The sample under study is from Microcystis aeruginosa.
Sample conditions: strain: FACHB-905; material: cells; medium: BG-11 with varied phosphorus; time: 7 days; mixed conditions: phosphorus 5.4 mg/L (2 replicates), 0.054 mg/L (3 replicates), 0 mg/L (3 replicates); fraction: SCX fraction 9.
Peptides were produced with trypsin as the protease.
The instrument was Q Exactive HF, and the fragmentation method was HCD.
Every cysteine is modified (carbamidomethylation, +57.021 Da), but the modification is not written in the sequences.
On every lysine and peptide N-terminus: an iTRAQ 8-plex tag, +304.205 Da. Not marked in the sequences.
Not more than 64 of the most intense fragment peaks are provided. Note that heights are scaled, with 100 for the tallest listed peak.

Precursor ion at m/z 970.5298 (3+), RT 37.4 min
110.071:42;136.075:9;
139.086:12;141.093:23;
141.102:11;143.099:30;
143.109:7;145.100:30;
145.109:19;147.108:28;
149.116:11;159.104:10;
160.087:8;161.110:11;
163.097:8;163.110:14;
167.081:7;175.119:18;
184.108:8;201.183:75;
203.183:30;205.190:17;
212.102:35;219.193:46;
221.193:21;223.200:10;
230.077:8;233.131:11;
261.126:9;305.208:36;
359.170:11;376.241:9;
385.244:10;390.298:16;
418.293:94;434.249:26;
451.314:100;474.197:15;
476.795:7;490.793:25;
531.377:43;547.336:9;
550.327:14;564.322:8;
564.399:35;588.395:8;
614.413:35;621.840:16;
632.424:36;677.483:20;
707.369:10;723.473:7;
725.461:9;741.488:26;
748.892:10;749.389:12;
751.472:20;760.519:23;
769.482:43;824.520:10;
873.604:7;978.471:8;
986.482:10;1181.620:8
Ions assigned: y1+ 451.314; b1+ 418.293; b2+ 531.377; b4+ 769.482; Imm-H 110.071; b3+ 632.424; intact tag 305.208; b3-H2O+ 614.413; internal PN 212.102; y2+ 564.399; a4+ 741.488; b6++ 490.793; y4-CH4SO+ 760.519; y3+ 677.483; b4-H2O+ 751.472; a1+ 390.298; b8++ 621.840; internal PNFN[Deamidated] 474.197; b11-NH3++ 749.389; internal PNF 359.170; internal IM[Oxidation]-CO 233.131; b4++ 385.244; b11-H2O++ 748.892; b10++ 707.369; b15++ 986.482; y4+ 824.520; b4-H2O++ 376.241; internal IM[Oxidation] 261.126; internal PN-CO 184.108; internal DN 230.077; b7++ 564.322; y5-CH4SO+ 873.604
Peptide: IITHPNFN[Deamidated]GNTLDNDIM[Oxidation]LIK via the M+1 peak (0.90)
Mods: deamidation on N8 and oxidation on M17
Molecular formula: C115[13C]14H210N32[15N]2O39S
Calculated mass: 2907.5626 Da
Share of listed intensity explained: 59%
Backbone bonds with an ion: 13 of 19
Source protein: Trypsin (P00761)
Location: 78-97
Taxon: Sus scrofa
Neutral mass: 2908.568 Da (M+1 peak)
Residues the ladder does not order: P5-N6, G9-N10, T11-D15